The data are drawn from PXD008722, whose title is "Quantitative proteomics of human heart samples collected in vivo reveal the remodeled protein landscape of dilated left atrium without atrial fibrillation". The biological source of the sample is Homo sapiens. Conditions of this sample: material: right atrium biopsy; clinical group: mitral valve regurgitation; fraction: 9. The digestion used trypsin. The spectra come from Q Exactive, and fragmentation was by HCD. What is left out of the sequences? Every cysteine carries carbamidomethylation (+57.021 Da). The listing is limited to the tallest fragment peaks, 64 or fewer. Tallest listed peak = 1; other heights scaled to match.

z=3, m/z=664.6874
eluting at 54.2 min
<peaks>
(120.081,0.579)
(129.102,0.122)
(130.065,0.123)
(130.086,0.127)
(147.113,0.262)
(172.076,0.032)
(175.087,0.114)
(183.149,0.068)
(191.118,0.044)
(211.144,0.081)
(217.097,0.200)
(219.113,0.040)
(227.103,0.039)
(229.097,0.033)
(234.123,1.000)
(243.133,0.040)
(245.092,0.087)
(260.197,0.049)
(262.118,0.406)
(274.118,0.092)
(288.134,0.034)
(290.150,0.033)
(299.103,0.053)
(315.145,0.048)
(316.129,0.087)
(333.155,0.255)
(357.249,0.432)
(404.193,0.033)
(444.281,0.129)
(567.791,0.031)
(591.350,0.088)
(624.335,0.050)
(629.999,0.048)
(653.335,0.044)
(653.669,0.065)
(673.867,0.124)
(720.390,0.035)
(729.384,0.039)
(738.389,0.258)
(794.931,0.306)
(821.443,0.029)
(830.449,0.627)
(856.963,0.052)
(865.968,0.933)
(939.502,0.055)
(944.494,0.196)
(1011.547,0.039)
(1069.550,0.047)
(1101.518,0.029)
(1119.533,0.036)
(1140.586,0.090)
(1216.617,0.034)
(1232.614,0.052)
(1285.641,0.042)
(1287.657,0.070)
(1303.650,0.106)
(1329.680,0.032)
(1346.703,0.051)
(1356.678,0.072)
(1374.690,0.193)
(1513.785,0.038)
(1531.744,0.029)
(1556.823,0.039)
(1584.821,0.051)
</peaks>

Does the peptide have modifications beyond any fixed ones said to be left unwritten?
The answer is no.

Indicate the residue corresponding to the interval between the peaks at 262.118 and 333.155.
The spacing comes out at 71.037. That corresponds to alanine (A), residue mass 71.037.

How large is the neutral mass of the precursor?
1991.040 Da, found by subtracting 1.00728 from the m/z and multiplying the difference by 3.

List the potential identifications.
NFAALEVLREEEFSPLK - high, 99%

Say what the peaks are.
147.11 [y1] | 260.20 [y2] | 357.25 [y3] | 444.28 [y4] | 591.35 [y5] | 720.39 [y6] | 567.79 [y9 2+] | 624.34 [y10 2+] | 673.87 [y11 2+] | 738.39 [y12 2+] | 794.93 [y13 2+] | 830.45 [y14 2+] | 865.97 [y15 2+] | 939.50 [y16 2+] | 262.12 [b2] | 333.16 [b3] | 404.19 [b4] | 129.10 [y1-H2O] | 130.09 [y1-NH3] | 729.38 [y12-H2O 2+] | 821.44 [y14-H2O 2+] | 856.96 [y15-H2O 2+] | 245.09 [b2-NH3] | 315.15 [b3-H2O] | 316.13 [b3-NH3] | 1531.74 [b13-NH3] | 234.12 [a2] | 183.15 [int(PL-CO)] | 191.12 [int(FA-CO)] | 211.14 [int(PL)] | 219.11 [int(FA)] | 243.13 [int(LE)] | 290.15 [int(FAA)] | 120.08 [immonium F]